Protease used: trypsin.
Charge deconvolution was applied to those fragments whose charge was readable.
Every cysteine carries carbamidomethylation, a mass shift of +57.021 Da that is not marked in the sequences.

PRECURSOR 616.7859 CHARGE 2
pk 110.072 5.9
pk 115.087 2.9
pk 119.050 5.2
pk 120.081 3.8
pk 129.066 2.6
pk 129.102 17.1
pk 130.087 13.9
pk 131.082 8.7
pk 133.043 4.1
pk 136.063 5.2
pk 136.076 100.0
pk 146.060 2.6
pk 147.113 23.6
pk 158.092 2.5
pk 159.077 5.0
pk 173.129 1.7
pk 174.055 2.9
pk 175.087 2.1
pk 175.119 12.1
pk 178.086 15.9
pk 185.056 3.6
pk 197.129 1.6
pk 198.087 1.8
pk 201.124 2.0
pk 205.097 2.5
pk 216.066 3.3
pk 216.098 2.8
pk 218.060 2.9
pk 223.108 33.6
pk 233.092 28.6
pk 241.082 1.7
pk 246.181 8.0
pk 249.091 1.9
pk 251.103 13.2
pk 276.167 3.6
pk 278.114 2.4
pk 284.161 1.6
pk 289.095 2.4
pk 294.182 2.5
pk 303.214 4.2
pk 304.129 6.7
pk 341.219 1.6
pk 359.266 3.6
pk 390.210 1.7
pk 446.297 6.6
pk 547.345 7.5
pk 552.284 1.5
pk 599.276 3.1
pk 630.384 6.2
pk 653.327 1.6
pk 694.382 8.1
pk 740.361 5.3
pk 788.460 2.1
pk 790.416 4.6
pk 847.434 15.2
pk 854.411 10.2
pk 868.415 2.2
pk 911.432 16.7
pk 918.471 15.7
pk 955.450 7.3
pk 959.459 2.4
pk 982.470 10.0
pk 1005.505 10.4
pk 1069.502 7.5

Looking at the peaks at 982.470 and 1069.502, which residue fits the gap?
The distance between the peaks is 87.032, which fits the residue mass of serine (S), 87.032.

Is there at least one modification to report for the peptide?
Yes, the peptide is modified: oxidation on M6.

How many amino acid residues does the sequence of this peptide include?
A total of 11 residues.

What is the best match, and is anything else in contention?
* YSAGCM(ox)TSLVK, confident, 99%

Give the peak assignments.
- 129.066: int. AG
- 129.102: y1-H2O
- 130.087: y1-NH3
- 131.082: int. SA-CO
- 133.043: imm. C(cam)
- 136.076: imm. Y
- 147.113: y1
- 159.077: int. SA
- 173.129: int. SL-CO
- 198.087: int. SAG-H2O
- 201.124: int. SL
- 216.098: int. SAG
- 218.060: int. GC
- 223.108: a2
- 233.092: b2-H2O
- 246.181: y2
- 249.091: int. M(ox)T
- 251.103: b2
- 289.095: int. AGC
- 304.129: b3-H2O
- 359.266: y3
- 446.297: y4
- 547.345: y5
- 630.384: y6-CH4SO
- 694.382: y6
- 790.416: y7-CH4SO
- 847.434: y8-CH4SO
- 854.411: y7
- 911.432: y8
- 918.471: y9-CH4SO
- 982.470: y9
- 1005.505: y10-CH4SO
- 1069.502: y10

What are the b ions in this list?
b2.

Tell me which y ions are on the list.
y1, y2, y3, y4, y5, y6, y7, y8, y9 and y10.

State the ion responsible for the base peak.
m/z 136.076 represents imm. Y, namely the immonium ion of tyrosine.

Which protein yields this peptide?
E3 ubiquitin-protein ligase listerin (LOC126912747, A0A9R0EBW1, Spodoptera frugiperda), residues 454 to 464; the same sequence is also encoded elsewhere (other genes: 1).